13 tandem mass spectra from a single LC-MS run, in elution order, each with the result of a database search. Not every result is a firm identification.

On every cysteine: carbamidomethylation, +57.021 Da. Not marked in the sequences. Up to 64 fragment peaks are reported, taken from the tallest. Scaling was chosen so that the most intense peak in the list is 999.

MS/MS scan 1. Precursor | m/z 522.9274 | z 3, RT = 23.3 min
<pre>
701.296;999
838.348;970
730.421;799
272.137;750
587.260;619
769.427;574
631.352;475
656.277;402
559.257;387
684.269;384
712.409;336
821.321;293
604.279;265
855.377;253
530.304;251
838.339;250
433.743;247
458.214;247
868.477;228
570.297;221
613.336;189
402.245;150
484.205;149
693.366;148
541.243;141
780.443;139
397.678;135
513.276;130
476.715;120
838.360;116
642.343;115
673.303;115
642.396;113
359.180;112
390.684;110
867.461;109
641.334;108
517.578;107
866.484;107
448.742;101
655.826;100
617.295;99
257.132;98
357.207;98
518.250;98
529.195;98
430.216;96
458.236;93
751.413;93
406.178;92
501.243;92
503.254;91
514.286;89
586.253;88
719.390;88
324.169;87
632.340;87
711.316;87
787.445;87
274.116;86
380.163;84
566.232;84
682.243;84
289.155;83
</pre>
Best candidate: no confident match
Precursor neutral mass: 1565.760 Da

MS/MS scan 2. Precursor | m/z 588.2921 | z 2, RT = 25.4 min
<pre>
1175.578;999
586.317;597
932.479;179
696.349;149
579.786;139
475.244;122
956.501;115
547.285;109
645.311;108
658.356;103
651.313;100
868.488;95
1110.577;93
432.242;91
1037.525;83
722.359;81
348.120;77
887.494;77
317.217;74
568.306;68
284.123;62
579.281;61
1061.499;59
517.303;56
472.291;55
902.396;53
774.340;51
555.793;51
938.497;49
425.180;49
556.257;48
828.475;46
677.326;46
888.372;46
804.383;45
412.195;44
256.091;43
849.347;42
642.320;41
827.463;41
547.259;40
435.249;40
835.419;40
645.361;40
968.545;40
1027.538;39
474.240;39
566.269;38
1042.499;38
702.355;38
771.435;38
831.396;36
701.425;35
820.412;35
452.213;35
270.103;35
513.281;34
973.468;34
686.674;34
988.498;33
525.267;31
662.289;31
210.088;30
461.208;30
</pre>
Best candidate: QDPIADM(+15.99)LTR [0.35]; alternatively something unlisted [0.65]
Precursor neutral mass: 1174.570 Da
Matched peaks: y4-CH4SO = 472.291, b5 = 525.267, parent-H2O^2 = 579.281, parent-NH3^2 = 579.786, y5 = 651.313, y6-CH4SO = 658.356, y6 = 722.359, y7-CH4SO = 771.435, y7 = 835.419, y8-CH4SO = 868.488, y8 = 932.479, parent = 1175.578

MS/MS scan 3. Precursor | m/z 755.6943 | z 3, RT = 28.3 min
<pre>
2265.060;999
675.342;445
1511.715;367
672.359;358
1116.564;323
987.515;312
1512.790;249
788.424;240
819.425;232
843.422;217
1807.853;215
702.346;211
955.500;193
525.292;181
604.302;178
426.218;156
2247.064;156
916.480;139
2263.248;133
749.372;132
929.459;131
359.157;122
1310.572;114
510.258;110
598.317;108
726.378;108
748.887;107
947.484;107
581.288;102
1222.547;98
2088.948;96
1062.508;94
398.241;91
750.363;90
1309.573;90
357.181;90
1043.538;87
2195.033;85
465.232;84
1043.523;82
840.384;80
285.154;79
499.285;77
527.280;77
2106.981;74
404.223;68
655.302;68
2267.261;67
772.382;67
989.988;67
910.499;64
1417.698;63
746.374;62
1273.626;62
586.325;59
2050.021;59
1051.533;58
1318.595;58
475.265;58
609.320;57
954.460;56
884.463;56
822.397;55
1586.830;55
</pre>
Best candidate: ASEAVKDAALSCDQFFVNHR [0.99]
Molecular formula: C97H149N29O32S; Theoretical neutral mass: 2264.0644 Da; Bond coverage: 14 of 19; Protein's organism: Escherichia coli; Precursor neutral mass: 2264.061 Da
Matched peaks: b6-NH3^2 = 285.154, b4 = 359.157, y3 = 426.218, y4 = 525.292, b6 = 586.325, y5 = 672.359, b8 = 772.382, y6 = 819.425, y14^2 = 840.384, b9 = 843.422, y7 = 947.484, b11 = 1043.538, y8 = 1062.508, y9 = 1222.547, y10 = 1309.573, y10+i = 1310.572, b13 = 1318.595, y15 = 1807.853, y18 = 2106.981, parent = 2265.060

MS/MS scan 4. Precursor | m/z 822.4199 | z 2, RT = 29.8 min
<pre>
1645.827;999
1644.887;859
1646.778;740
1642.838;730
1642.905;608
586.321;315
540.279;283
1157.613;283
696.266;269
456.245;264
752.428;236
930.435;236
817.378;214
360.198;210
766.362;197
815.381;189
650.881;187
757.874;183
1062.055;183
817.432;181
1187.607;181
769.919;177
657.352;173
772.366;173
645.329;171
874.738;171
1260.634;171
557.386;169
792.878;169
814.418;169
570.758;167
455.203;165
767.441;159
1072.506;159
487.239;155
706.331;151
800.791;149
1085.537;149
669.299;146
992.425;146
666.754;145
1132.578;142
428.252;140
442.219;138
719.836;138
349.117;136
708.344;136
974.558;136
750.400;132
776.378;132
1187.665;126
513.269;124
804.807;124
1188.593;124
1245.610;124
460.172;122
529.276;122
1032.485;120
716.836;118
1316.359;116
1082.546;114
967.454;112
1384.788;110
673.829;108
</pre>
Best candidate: ALAEAGCSAVKVGIGPGS [0.40]; alternatively something unlisted [0.60]
Precursor neutral mass: 1642.825 Da
Matched peaks: a5 = 428.252, b5 = 456.245, b6 = 513.269, y7 = 586.321, b10 = 930.435, b12 = 1157.613, y13 = 1188.593

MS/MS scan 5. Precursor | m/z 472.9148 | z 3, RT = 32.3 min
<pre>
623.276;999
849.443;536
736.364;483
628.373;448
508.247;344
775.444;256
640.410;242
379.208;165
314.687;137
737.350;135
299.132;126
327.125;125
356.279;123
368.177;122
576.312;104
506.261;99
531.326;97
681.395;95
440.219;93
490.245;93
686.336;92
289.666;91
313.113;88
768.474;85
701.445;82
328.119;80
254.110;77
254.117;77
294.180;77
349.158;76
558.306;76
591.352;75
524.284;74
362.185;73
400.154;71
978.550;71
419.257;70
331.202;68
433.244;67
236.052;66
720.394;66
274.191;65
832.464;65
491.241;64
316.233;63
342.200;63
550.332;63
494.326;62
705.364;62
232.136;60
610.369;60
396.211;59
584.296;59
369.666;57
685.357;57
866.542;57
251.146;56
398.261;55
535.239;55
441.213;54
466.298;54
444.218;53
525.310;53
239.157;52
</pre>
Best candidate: NT(-18.01)ELKLIDEFGR [0.55]; alternatively NTE(-18.01)LKLIDEFGR [0.25]; alternatively something unlisted [0.20]
Precursor neutral mass: 1415.723 Da
Matched peaks for the leading candidate: y2 = 232.136, a3 = 299.132, b3 = 327.125, int LID = 342.200, y3-NH3 = 362.185, y3 = 379.208, b4 = 440.219, y4-H2O = 490.245, y4 = 508.247, b10-H2O^2 = 584.296, y5 = 623.276, b6 = 681.395, y6 = 736.364, y7 = 849.443

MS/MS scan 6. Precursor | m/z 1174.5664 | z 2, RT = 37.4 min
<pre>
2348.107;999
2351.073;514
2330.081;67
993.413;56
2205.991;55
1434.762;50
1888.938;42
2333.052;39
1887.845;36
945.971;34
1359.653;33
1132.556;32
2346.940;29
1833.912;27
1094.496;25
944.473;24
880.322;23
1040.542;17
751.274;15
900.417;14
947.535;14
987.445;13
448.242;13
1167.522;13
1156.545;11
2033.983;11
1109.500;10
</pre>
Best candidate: WQGETQVASGTAPFGGEIIDER [0.60]; alternatively something unlisted [0.40]
Precursor neutral mass: 2347.118 Da
Matched peaks: b8 = 900.417, b9 = 987.445, y10 = 1132.556, y20 = 2033.983, parent = 2348.107

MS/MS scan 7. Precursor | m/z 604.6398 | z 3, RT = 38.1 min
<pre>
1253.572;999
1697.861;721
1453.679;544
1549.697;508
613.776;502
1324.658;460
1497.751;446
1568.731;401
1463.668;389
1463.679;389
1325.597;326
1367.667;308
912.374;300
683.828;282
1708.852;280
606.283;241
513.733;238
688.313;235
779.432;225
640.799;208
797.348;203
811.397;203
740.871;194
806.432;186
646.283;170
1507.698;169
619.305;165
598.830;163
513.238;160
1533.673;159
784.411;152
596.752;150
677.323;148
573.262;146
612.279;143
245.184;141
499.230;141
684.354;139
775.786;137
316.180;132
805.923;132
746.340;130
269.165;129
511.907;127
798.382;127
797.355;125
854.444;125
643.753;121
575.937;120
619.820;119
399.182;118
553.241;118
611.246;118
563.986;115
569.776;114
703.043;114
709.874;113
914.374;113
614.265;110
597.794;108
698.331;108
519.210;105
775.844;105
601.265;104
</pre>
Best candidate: NSLDSVSDRDHVLELL [0.45]; alternatively something unlisted [0.55]
Precursor neutral mass: 1810.898 Da
Matched peaks: y2 = 245.184, b11^2 = 613.776, y13-NH3^2 = 740.871, b14-NH3^2 = 775.844, y14^2 = 805.923, y14^2+i = 806.432, b12 = 1325.597, y13 = 1497.751, b14-H2O = 1549.697, y15 = 1697.861

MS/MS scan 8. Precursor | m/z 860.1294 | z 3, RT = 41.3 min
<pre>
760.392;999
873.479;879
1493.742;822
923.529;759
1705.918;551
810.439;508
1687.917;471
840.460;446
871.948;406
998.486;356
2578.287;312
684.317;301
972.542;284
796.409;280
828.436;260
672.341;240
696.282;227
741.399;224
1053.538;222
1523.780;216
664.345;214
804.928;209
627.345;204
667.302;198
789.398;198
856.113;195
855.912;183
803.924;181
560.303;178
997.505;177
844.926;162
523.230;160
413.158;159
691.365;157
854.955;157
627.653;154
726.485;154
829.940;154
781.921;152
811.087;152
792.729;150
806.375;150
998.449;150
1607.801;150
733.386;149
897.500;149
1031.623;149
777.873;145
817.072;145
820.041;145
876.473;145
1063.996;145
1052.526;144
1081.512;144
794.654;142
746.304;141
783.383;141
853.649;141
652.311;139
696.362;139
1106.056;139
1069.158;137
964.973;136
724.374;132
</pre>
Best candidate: EGTRPAVVIPTNEELVIAQDASRL [0.90]
Molecular formula: C111H188N32O38; Theoretical neutral mass: 2577.3762 Da; Bond coverage: 6 of 23; Protein's organism: Escherichia coli; Precursor neutral mass: 2577.366 Da
Matched peaks: y6-NH3 = 672.341, int PTNEEL = 684.317, y7 = 760.392, b15^2 = 803.924, b8 = 810.439, y15^2 = 828.436, y8 = 873.479, y16-NH3^2 = 876.473, b9 = 923.529, y9 = 972.542, b14 = 1493.742, b16-H2O = 1687.917, b16 = 1705.918

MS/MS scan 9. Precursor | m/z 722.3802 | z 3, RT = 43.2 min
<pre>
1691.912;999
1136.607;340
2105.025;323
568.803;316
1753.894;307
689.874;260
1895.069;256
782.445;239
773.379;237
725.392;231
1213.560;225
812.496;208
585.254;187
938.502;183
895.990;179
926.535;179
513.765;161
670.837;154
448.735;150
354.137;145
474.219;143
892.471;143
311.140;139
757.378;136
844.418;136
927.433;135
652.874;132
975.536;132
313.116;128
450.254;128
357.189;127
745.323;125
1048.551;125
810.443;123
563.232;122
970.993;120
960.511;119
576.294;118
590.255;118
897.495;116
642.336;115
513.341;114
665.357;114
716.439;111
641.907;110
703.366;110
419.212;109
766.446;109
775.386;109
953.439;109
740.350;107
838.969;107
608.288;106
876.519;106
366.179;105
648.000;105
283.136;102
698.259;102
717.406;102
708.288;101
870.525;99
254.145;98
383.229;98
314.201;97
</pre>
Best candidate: TGSEVELAVAAYEKLTAEGVK [0.85]; alternatively something unlisted [0.15]
Molecular formula: C95H157N23O34; Theoretical neutral mass: 2164.1263 Da; Bond coverage: 6 of 20; Protein's organism: Escherichia coli; Precursor neutral mass: 2164.119 Da
Matched peaks: b5 = 474.219, b6-H2O = 585.254, y13^2 = 689.874, y7 = 717.406, y14^2 = 725.392, y17^2 = 895.990, y18^2 = 960.511, y16 = 1691.912

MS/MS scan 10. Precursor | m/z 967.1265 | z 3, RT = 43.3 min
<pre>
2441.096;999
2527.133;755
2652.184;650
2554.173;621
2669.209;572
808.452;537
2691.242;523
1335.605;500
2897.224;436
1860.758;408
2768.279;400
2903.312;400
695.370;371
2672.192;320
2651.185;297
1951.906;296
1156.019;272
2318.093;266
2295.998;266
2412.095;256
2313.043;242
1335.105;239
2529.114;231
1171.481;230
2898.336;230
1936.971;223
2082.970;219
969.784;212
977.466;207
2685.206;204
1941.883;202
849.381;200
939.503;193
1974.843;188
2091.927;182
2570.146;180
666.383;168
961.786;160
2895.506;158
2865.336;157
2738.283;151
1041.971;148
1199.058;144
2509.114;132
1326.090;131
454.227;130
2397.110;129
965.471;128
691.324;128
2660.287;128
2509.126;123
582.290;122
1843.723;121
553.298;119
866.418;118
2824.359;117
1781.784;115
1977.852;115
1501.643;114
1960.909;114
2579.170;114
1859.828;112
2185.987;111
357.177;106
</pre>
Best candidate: AAPDVQLLMNDSQNDQSKQNDQIDVL [0.90]
Molecular formula: C119H195N35O47S; Theoretical neutral mass: 2898.3665 Da; Bond coverage: 12 of 25; Protein's organism: Escherichia coli; Precursor neutral mass: 2898.358 Da
Matched peaks: int DQI = 357.177, b5 = 454.227, int PDVQL = 553.298, b6 = 582.290, int PDVQLL = 666.383, b7 = 695.370, b8 = 808.452, y15^2 = 866.418, b9 = 939.503, b24-H2O^2 = 1326.090, b24^2 = 1335.105, b24^2+i = 1335.605, y17 = 1960.909, y18 = 2091.927, b21-NH3 = 2295.998, b21 = 2313.043, y20 = 2318.093, b22 = 2441.096, b23 = 2554.173, b24-H2O = 2651.185, b24-NH3 = 2652.184, y23 = 2660.287, b24 = 2669.209, b25 = 2768.279

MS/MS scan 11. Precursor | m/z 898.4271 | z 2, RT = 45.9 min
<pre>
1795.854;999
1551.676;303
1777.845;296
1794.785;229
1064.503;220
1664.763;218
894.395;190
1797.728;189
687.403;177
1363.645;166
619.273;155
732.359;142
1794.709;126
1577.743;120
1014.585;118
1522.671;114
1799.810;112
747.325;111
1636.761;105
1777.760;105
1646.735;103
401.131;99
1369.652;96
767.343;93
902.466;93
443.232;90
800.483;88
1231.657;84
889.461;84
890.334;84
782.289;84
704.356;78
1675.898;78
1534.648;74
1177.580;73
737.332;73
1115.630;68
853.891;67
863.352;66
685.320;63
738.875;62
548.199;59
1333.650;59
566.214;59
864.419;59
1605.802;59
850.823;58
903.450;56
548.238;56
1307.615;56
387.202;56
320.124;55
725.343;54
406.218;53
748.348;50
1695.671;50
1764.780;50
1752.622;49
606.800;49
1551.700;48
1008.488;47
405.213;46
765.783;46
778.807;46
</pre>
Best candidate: GDFIGELGLFEEGQER [0.90]
Molecular formula: C79H118N20O28; Theoretical neutral mass: 1794.8424 Da; Bond coverage: 7 of 15; Protein's organism: Escherichia coli; Precursor neutral mass: 1794.840 Da
Matched peaks: b3 = 320.124, b6 = 619.273, b7 = 732.359, y13^2 = 738.875, y6 = 747.325, y7 = 894.395, b9 = 902.466, y9 = 1064.503, y10 = 1177.580, b12 = 1307.615, y12 = 1363.645, y14-H2O = 1605.802, parent = 1795.854

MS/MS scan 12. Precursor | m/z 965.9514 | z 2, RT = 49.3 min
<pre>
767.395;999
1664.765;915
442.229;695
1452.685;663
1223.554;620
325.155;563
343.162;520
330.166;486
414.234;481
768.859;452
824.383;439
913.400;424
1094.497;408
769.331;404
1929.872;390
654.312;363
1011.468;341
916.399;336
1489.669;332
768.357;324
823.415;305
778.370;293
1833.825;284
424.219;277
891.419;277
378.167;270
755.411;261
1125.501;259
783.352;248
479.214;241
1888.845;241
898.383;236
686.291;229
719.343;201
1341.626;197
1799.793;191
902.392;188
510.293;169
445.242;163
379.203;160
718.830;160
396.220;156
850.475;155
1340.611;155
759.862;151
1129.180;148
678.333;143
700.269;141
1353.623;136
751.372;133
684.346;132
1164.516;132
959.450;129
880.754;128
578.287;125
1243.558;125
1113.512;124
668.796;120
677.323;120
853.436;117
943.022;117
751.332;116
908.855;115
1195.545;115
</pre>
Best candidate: EVNVPDIGGDEVEVTEVM [0.90]
Molecular formula: C81H131N19O33S; Theoretical neutral mass: 1929.8877 Da; Bond coverage: 8 of 17; Protein's organism: Escherichia coli; Precursor neutral mass: 1929.888 Da
Matched peaks: b3-H2O = 325.155, int EVT = 330.166, b3 = 343.162, y3 = 378.167, a4 = 414.234, b4-H2O = 424.219, b4 = 442.229, y4 = 479.214, y5 = 578.287, b6 = 654.312, b7 = 767.395, b11 = 1125.501, y11 = 1164.516, b13 = 1353.623, b14 = 1452.685, y14 = 1489.669, b16-H2O = 1664.765

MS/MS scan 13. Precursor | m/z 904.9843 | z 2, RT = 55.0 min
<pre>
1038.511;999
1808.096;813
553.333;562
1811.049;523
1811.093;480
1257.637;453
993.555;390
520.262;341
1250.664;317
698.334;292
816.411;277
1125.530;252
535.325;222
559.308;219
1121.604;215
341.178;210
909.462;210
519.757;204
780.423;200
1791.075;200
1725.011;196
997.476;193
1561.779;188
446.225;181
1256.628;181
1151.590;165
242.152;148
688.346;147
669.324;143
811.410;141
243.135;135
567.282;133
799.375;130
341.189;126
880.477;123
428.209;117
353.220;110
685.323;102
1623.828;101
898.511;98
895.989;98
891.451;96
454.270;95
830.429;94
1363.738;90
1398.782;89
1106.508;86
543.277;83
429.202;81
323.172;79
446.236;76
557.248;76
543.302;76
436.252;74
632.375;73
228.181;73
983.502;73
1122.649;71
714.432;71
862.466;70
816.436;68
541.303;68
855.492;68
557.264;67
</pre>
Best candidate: IVPAATPETLQEIADQL [0.90]
Molecular formula: C80H133N19O28; Theoretical neutral mass: 1807.9567 Da; Bond coverage: 6 of 16; Protein's organism: Escherichia coli; Precursor neutral mass: 1807.954 Da
Matched peaks: y2-NH3 = 243.135, int PAAT = 341.178, y4-H2O = 428.209, y4-NH3 = 429.202, y4 = 446.225, b6-H2O = 535.325, y5-H2O = 541.303, b6 = 553.333, y5 = 559.308, b7-H2O = 632.375, y6 = 688.346, int PETLQE = 698.334, y7-NH3 = 799.375, y7 = 816.411, b9-H2O = 862.466, b9 = 880.477, parent-H2O^2 = 895.989, b10 = 993.555, b11 = 1121.604, b12 = 1250.664, y11 = 1256.628, b13 = 1363.738

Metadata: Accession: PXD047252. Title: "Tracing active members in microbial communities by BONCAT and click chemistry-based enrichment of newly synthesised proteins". Species in the dataset: Saccharomyces cerevisiae and Escherichia coli str. K-12 substr. W3110. The study develops a workflow to enrich newly synthesised proteins labelled by BONCAT (azidohomoalanine) using click chemistry and streptavidin affinity capture for metaproteomics. It was tested on a mixture of AHA-labelled E. coli shifted from glucose to lactose and unlabelled yeast. It was then applied to a laboratory biogas reactor community shifted from glucose to ethanol. Sample details: extract: newly synthesised protein eluate (amino acid-blocked streptavidin beads). The protein sample was treated with trypsin for digestion. The instrument in this experiment was Bruker Daltonics timsTOF series.